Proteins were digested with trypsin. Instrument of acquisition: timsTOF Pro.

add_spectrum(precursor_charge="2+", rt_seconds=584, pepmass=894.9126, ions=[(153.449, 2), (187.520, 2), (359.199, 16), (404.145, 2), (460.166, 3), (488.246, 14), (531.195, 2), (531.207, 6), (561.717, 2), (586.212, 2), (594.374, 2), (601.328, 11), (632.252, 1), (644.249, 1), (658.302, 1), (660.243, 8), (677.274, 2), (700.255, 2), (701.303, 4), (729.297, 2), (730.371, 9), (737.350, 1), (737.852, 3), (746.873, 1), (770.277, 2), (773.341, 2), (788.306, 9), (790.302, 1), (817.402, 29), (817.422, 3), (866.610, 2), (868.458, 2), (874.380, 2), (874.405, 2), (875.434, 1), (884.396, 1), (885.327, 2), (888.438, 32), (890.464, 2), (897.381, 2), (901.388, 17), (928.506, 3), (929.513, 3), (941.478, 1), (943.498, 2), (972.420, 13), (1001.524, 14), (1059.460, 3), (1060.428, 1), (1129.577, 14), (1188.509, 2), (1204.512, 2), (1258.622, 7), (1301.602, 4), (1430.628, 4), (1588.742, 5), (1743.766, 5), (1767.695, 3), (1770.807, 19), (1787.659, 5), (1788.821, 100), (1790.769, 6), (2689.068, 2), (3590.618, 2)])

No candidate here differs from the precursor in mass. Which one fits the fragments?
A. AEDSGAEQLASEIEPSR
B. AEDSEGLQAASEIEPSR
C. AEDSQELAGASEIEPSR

Pick A, AEDSGAEQLASEIEPSR.

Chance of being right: 0.99
Peak assignments:
| m/z | ion |
|---|---|
| 359.199 | y3+ |
| 460.166 | b5+ |
| 488.246 | y4+ |
| 531.207 | b6+ |
| 601.328 | y5+ |
| 632.252 | a7+ |
| 660.243 | b7+ |
| 730.371 | y6+ |
| 737.350 | y14++ |
| 788.306 | b8+ |
| 817.402 | y7+ |
| 888.438 | y8+ |
| 901.388 | b9+ |
| 972.420 | b10+ |
| 1001.524 | y9+ |
| 1059.460 | b11+ |
| 1129.577 | y10+ |
| 1188.509 | b12+ |
| 1258.622 | y11+ |
| 1301.602 | b13+ |
| 1430.628 | b14+ |
| 1588.742 | y15+ |
| 1788.821 | precursor+ |